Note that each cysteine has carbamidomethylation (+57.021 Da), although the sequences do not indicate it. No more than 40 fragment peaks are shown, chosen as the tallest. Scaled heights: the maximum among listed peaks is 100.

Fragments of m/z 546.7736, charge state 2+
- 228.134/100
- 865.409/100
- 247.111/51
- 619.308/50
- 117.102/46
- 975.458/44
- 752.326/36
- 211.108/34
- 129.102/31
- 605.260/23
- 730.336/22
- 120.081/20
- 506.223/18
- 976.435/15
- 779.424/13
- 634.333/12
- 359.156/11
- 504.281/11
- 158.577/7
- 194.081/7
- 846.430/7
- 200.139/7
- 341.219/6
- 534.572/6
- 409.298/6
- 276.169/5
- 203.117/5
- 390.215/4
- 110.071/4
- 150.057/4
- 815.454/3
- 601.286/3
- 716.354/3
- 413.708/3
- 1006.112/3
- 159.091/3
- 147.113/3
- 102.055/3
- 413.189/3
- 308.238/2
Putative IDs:
  VQLFKDDPM, 99%
Calculated mass: 1091.5321 Da | Error: +0.5 ppm | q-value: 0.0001 | From protein: Deoxynucleoside triphosphate triphosphohydrolase SAMHD1 (SAMHD1, Q9Y3Z3) | Protein positions: 618-626 | Protein's organism: Homo sapiens | Measured neutral mass: 1091.533 Da
Fragment matches:
  120.081 imm F
  150.057 y1+
  200.139 a2+
  211.108 b2-NH3+
  228.134 b2+
  247.111 y2+
  276.169 int(FK)
  341.219 b3+
  359.156 int(KDD)
  504.281 int(LFKD)
  506.223 int(FKDD)
  605.260 y5+
  752.326 y6+
  846.430 b7+
  865.409 y7+
  975.458 y8-H2O+
  976.435 y8-NH3+

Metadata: The sample was taken from Homo sapiens. Sample conditions: strain: HCT116; material: cells; treatment: DSP crosslinking; extract: immunoprecipitation, on-bead tryptic digest. Proteins were cut into peptides with trypsin. The instrument was Q Exactive Plus. The peak lists were processed by MaxQuant, which moves fragments of known charge to their 1+ m/z.